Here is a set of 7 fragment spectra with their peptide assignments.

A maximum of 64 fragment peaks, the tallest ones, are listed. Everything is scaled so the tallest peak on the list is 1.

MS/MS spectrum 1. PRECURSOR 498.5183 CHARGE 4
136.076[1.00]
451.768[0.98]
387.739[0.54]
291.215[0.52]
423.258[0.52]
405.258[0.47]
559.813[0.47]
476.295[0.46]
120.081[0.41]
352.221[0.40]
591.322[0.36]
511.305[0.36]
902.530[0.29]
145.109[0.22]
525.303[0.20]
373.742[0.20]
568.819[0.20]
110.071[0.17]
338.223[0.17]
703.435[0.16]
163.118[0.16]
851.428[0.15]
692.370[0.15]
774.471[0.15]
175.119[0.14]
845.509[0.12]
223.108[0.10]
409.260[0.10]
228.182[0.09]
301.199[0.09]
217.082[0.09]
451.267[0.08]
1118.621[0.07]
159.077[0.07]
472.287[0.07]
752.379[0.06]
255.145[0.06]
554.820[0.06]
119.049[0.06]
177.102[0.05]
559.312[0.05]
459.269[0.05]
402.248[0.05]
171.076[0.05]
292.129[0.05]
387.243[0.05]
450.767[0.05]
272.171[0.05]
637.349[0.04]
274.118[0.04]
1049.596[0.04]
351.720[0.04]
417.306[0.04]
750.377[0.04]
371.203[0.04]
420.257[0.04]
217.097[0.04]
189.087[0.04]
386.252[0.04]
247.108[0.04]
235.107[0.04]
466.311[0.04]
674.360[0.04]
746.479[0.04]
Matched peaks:
ion	m/z
Imm-F	120.081
Imm-Y	136.076
cleaved tag	145.109
int(TG)	159.077
int(TD-28)	189.087
int(TD)	217.082
int(FS-18)	217.097
int(FS)	235.107
int(GFS-18)	274.118
y1	291.215
int(GFS)	292.129
b4^2	352.221
b5^2	387.739
y2	405.258
b1	417.306
b6^2	423.258
b7^2	451.768
y3-17	459.269
y3	476.295
b8^2	525.303
b9-18^2	559.813
b9^2	568.819
y4	591.322
y5-18	674.360
y5	692.370
b4	703.435
a5	746.479
b5	774.471
b6	845.509
b7	902.530
b8	1049.596
b9-18	1118.621
Leading candidate: [+144.1021]-K[+144.1021]TGQAAGFSYTDANK[+144.1021]
Posterior probability: 99%
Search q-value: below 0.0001

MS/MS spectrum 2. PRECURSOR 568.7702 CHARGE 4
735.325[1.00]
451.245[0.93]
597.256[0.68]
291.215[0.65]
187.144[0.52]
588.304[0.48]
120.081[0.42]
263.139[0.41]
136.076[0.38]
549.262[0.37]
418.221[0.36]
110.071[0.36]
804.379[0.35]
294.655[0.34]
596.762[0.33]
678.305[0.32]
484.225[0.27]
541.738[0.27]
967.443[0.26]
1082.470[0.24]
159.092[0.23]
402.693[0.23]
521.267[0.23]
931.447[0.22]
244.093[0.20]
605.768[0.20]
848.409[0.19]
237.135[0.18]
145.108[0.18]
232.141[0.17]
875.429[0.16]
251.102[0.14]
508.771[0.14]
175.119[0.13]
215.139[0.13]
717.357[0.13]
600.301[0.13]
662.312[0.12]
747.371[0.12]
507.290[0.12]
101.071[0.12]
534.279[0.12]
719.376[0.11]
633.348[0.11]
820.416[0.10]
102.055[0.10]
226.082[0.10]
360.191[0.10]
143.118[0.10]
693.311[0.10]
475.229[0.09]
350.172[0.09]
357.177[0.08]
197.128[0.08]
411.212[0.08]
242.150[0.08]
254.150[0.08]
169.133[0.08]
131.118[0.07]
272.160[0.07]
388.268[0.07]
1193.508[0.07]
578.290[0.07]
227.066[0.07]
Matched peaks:
ion	m/z
Imm-Q	101.071
Imm-E	102.055
Imm-H	110.071
Imm-Y	136.076
cleaved tag	145.108
Imm-W	159.092
int(LT-28)	187.144
int(LT-18)	197.128
int(LT)	215.139
b1	232.141
int(LQ)	242.150
int(QD)	244.093
int(YS)	251.102
int(GLT-18)	254.150
int(GLT)	272.160
y1	291.215
y3^2	294.655
y4-18^2	350.172
int(LQD)	357.177
y5^2	402.693
b2	418.221
y2	451.245
y6^2	484.225
a3	521.267
y7^2	541.738
b3	549.262
y3	588.304
y8-18^2	596.762
y8-17^2	597.256
y8^2	605.768
y9^2	662.312
b4	678.305
b5	735.325
y5	804.379
a6	820.416
b6	848.409
b7-18	931.447
y6	967.443
y7	1082.470
y8-17	1193.508
Leading candidate: [+144.1021]-SWMEGLTLQDYSEHC[+57.0215]K[+144.1021]
Posterior probability: 99%
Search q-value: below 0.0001

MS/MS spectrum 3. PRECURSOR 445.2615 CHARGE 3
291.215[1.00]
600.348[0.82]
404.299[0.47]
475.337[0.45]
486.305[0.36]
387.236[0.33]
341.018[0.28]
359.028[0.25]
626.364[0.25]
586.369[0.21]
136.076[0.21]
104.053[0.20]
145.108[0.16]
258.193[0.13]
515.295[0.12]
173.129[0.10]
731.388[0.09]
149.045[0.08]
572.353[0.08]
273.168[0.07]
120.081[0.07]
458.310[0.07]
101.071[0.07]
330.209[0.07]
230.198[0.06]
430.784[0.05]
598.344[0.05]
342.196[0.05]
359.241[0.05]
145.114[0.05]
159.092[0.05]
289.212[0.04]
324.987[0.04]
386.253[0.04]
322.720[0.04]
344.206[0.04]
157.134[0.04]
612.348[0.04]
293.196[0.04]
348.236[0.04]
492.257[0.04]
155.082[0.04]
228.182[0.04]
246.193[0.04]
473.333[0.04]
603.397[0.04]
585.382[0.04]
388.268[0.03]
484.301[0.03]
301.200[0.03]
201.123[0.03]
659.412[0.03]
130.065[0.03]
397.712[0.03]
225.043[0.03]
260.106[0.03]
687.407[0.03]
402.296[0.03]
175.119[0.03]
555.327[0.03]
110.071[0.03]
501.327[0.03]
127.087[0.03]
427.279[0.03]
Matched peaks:
ion	m/z
Imm-Q	101.071
Imm-M	104.053
cleaved tag	145.108
a1	230.198
b1	258.193
int(MQ)	260.106
y1	291.215
a2	359.241
b2	387.236
y2	404.299
a3	458.310
y3	475.337
b3	486.305
a4	572.353
y4-18	585.382
y4-17	586.369
b4	600.348
y4	603.397
b5	731.388
Leading candidate: [+144.1021]-LEVNMQALK[+144.1021]
Posterior probability: 99%
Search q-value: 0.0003

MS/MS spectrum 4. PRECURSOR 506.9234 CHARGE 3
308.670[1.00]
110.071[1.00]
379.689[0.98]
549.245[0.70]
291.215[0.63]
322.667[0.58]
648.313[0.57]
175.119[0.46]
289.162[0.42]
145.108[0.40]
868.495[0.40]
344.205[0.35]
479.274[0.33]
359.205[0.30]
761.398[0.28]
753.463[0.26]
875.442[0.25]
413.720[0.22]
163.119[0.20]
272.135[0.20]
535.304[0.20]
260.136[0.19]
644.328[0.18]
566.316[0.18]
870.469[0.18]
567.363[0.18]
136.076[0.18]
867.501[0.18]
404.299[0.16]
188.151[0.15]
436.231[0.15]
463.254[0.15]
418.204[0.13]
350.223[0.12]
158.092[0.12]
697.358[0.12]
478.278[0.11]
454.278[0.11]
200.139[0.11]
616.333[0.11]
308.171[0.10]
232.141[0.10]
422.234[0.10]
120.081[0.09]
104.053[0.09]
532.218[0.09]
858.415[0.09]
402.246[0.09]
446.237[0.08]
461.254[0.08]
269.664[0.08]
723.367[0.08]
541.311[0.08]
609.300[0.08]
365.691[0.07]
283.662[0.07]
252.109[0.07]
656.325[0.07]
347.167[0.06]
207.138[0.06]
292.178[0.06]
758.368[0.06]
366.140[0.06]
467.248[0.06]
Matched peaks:
ion	m/z
Imm-M	104.053
Imm-H	110.071
Imm-Y	136.076
cleaved tag	145.108
y1-17	158.092
y1	175.119
a1	188.151
int(HN)	252.109
y2-17	272.135
y2	289.162
b4^2	322.667
b2	344.205
b5^2	379.689
y3	418.204
b6^2	436.231
a3	479.274
y4-17	532.218
y4	549.245
a4	616.333
b4	644.328
y5	648.313
b5	758.368
y6	761.398
y7-17	858.415
y7	875.442
Leading candidate: [+144.1021]-AQYHNLVMENR
Posterior probability: 99%
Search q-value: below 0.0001

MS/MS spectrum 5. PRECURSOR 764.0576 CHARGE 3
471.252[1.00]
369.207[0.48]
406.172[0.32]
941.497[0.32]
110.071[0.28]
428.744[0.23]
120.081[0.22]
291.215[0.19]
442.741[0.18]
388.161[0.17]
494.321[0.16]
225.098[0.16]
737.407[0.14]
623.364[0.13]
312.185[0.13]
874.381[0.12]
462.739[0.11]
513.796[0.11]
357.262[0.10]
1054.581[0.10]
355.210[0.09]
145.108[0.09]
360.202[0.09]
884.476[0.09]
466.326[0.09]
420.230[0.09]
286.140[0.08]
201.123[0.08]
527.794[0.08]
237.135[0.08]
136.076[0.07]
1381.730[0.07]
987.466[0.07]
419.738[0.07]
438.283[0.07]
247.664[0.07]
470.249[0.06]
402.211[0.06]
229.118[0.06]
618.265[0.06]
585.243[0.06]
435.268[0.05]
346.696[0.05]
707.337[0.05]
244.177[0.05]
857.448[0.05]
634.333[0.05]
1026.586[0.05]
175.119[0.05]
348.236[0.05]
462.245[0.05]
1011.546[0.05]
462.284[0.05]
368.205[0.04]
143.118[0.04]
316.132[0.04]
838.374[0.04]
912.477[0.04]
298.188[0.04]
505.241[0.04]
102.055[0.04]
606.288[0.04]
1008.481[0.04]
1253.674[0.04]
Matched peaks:
ion	m/z
Imm-F	120.081
cleaved tag	145.108
y1	291.215
y2	348.236
y3	435.268
y8-17^2	470.249
b4	618.265
y7	857.448
b6	874.381
b7	987.466
Leading candidate: [+144.1021]-WDGDQQLFVTVSSTFSGK[+144.1021]
Posterior probability: 90%
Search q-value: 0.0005

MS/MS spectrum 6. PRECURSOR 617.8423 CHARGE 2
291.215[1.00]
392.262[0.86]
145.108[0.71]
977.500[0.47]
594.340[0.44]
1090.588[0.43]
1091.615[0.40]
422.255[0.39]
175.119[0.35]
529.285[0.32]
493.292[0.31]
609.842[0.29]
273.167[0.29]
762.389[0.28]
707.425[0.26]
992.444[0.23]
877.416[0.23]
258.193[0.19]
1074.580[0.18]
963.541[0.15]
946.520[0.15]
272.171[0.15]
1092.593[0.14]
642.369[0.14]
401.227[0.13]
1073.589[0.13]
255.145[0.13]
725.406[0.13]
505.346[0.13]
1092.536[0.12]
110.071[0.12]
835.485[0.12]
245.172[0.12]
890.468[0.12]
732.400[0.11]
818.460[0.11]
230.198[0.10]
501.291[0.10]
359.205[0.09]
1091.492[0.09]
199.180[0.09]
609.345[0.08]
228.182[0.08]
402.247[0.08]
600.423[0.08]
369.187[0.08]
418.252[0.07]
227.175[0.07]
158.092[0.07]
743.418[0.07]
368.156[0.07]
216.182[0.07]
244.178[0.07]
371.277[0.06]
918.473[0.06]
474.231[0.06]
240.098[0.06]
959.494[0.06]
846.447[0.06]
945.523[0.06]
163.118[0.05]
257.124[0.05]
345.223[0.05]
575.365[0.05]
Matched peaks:
ion	m/z
cleaved tag	145.108
y1-17	158.092
y1	175.119
a1	230.198
b1	258.193
b2	345.223
b3	402.247
y8	732.400
b9	846.447
y10	890.468
y11-18	959.494
y11	977.500
Leading candidate: [+144.1021]-LSGTGSAGATIR
Posterior probability: 90%
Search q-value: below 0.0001

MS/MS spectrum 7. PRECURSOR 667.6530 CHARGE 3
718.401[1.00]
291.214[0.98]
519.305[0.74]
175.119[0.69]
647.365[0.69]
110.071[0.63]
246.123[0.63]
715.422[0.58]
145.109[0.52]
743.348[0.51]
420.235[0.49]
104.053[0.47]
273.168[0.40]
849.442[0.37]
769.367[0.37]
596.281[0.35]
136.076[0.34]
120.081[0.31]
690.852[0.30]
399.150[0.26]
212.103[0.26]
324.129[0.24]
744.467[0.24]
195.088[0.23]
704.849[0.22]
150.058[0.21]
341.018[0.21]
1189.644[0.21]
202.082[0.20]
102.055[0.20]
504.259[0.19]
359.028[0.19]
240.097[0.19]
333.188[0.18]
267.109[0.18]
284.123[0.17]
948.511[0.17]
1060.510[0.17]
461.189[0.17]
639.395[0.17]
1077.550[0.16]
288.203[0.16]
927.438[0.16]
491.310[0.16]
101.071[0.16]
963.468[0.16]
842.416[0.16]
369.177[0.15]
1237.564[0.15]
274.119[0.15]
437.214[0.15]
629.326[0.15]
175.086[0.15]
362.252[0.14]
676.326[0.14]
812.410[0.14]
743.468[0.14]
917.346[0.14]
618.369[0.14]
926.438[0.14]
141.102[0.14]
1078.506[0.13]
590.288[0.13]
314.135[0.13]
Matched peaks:
ion	m/z
Imm-Q	101.071
Imm-E	102.055
Imm-M	104.053
Imm-H	110.071
Imm-F	120.081
cleaved tag	145.109
y1	150.058
b1	273.168
int(EHG)	324.129
b2	420.235
int(GHEL)	437.214
int(EHGH)	461.189
a3	491.310
b3	519.305
b4	647.365
b11^2	704.849
b5	718.401
b12^2	769.367
b6	849.442
b7	948.511
b8	1077.550
Leading candidate: [+144.1021]-QFVQAMVEHGHELSNM
Posterior probability: 99%
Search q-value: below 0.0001

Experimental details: The sample analysed here came from Mus musculus. Sample details: material: sperm; itraq mix: Cmtm4 knockout and wild type. Digestion protease: trypsin. MS/MS acquired on Q Exactive.